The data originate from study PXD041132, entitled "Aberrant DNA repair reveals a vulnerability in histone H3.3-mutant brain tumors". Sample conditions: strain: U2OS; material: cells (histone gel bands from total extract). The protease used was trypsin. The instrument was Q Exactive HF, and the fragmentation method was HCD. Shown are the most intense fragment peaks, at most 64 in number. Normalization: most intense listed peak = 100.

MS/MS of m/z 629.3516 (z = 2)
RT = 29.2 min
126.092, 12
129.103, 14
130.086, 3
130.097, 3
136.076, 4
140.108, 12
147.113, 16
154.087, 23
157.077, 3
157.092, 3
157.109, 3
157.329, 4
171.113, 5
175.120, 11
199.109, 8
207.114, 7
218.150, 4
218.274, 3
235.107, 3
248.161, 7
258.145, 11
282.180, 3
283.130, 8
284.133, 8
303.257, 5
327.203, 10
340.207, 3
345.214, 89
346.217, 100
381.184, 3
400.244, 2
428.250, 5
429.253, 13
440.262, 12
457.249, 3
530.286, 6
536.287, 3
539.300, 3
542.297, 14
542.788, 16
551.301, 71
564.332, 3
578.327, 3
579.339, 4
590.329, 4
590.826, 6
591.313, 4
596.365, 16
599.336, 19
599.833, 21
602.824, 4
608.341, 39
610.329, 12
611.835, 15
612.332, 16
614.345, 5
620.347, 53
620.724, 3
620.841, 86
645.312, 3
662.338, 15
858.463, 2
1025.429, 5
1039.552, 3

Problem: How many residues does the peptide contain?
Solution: Number of residues: 10.

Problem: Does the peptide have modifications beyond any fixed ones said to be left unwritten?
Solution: None to report.

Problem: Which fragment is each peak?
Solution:
y1	175.120
y4	440.262
y5	596.365
y7	858.463
y9++	551.301
b3	400.244
b5	662.338
b9++	542.297
y1-H2O	157.109
y5-NH3	579.339
y9-NH3++	542.788
b4-NH3	530.286
b5-NH3	645.312
precursor-H2O++	620.347
precursor-NH3++	620.841

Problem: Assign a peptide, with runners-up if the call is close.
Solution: RSRFDRPPAR, 0.95

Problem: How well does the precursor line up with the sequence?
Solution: The computed m/z is 629.3498; the error is therefore +2.9 ppm.

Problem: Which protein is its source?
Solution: Serine/arginine-rich splicing factor 7 (SRSF7, Q16629), residues 88 to 97.

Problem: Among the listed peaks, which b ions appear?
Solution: b3, b5 and b9.

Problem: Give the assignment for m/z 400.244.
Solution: m/z 400.244: b3, the first 3 residues (RSR), charge 1+.